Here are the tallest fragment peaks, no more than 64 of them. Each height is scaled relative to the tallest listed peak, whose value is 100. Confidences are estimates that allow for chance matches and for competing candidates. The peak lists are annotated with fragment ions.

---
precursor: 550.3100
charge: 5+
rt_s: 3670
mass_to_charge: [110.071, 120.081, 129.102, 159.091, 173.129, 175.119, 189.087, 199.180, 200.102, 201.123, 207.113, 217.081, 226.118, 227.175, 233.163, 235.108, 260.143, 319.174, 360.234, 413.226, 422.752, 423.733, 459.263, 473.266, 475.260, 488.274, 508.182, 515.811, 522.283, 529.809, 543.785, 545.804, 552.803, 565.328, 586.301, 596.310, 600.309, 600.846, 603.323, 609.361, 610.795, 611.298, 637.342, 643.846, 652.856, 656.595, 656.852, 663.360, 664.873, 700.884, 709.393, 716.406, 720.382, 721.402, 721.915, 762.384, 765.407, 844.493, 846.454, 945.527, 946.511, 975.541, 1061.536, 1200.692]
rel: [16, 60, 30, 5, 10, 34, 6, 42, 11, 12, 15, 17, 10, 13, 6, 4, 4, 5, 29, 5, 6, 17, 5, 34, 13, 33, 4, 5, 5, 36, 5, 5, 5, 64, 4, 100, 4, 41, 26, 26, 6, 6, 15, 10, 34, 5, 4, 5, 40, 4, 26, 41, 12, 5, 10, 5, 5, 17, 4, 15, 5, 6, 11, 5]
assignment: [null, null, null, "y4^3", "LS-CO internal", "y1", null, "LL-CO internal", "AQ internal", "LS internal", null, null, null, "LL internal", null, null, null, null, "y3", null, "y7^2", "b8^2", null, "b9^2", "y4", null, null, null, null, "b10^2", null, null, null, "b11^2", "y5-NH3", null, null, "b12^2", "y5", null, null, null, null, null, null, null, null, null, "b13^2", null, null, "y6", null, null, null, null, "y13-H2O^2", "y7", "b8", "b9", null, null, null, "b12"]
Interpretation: PGPNPRVQVLAAQLLSDM[Oxidation]KLQDGKR
Certainty: 0.90
Other possibilities: -
Elemental formula: C118H203N37O36S
Calculated monoisotopic mass: 2746.4912 Da
Precursor error: +8.1 ppm
Bond coverage: 12 of 24
Species: Homo sapiens
Observed mass: 2746.514 Da
Residues whose order the peaks leave open: P1-Q8, L14-M18, G23-K24

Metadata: This one is from Homo sapiens. MS2 fragmentation method: HCD.